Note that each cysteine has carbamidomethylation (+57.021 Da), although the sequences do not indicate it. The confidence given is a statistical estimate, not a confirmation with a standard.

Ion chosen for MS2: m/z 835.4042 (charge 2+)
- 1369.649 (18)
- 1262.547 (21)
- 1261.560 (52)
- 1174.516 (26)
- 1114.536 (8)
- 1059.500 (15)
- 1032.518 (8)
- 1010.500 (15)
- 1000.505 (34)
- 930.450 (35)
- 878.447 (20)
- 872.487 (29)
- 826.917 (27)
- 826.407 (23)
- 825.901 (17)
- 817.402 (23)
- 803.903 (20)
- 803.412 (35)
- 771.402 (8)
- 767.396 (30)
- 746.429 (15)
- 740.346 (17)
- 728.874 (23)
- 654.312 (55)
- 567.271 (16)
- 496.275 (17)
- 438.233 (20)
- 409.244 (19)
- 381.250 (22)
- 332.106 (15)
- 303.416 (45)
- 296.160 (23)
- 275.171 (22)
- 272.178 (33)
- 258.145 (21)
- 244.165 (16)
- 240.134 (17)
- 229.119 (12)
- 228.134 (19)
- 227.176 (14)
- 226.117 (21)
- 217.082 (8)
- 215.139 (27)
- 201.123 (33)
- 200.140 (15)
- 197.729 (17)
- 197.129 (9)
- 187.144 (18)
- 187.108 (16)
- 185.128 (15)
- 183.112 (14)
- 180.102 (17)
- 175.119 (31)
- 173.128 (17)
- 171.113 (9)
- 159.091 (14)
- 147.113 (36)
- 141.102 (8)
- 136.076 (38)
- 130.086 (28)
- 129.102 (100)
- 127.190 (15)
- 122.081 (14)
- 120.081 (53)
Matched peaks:
y1 +K	147.113
y2 +Q	275.171
y3 +Y	438.233
y4 +E	567.271
y5 +S	654.312
y6 +I	767.396
y7 +Y	930.450
y8 +E	1059.500
y9 +D	1174.516
y10 +S	1261.560
b3 +[-17.0265]-QLA	296.160
b4 +L	409.244
b5 +S	496.275
b7 +DE	740.346
y1-H2O	129.102
y1-NH3	130.086
y2-NH3	258.145
a2	197.129
a4	381.250
precursor-H2O^2+	826.407
internal SDE	332.106
imm(Y)	136.076
Match: [-17.0265]-QLALSDEYISEYQK (high, 99%)
Modified residues: cyclisation to pyroglutamate on the N-terminus | Calculated mass: 1668.7883 Da | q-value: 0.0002 | Neutral mass: 1668.794 Da | Residues the ladder does not order: Q1-A3

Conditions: Digestion protease: trypsin. Precursor fragmentation: HCD.